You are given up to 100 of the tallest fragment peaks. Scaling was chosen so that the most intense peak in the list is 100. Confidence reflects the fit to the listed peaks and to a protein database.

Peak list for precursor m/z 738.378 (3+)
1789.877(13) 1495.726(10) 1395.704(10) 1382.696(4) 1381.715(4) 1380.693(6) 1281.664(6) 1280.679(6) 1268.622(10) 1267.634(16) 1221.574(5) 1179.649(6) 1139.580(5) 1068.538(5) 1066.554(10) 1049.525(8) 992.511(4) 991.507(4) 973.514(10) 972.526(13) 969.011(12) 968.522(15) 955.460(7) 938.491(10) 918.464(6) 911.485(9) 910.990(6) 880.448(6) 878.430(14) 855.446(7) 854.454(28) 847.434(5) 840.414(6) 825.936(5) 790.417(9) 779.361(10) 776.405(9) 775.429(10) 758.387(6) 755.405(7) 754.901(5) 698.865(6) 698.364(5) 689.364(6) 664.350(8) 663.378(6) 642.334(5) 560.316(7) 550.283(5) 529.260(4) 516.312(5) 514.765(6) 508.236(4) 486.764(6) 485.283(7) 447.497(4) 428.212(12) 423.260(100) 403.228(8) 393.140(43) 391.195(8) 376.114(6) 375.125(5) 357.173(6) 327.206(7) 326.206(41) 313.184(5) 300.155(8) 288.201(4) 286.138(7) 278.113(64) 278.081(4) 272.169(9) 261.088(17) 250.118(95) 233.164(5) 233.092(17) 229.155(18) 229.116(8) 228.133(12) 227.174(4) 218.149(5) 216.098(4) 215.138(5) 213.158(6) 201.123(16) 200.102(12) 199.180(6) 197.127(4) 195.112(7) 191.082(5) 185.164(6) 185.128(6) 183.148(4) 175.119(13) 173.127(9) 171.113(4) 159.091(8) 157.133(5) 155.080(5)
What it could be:
  NYDIGAALDTIQYSKHPPPL | very strong
Elemental formula: C101H153N25O31; Protein: Sequestosome-1 (SQSTM1, Q13501); Location: 421-440; Measured neutral mass: 2212.112 Da; Order not shown by the fragments: N1-Y2, Q12-K15, P19-L20
Peak labels:
ion	m/z
y2	229.155
y3	326.206
y4	423.260
y5	560.316
y9	1066.554
y10	1179.649
y11	1280.679
y12	1395.704
y12 2+	698.364
y13 2+	754.901
y14 2+	790.417
y15 2+	825.936
y16 2+	854.454
y17 2+	910.990
y18 2+	968.522
b2	278.113
b3	393.140
y9-NH3	1049.525
y12-H2O 2+	689.364
b2-NH3	261.088
b3-H2O	375.125
b3-NH3	376.114
a2	250.118
internal-AL-CO	157.133
internal-IG	171.113
internal-AL	185.128
internal-PP	195.112
internal-TI-H2O	197.127
internal-GAA	200.102
internal-DI-CO	201.123
internal-TI	215.138
internal-DI	229.116
internal-DIG	286.138
internal-ALD	300.155
internal-IGAA	313.184
internal-DIGA	357.173
y12 2+ M+1	698.865
y13 2+ M+1	755.405
y17 2+ M+1	911.485

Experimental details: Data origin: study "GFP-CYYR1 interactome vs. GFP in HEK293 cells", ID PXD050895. Species: Homo sapiens. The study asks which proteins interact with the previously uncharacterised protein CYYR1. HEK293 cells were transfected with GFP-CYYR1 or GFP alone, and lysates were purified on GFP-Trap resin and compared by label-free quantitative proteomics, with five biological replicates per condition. Sample details: strain: HEK293; material: cell lysate; extract: GFP-Trap affinity pull-down. Proteolysis: trypsin. MS2 spectra: HCD, acquired on Q Exactive HF-X.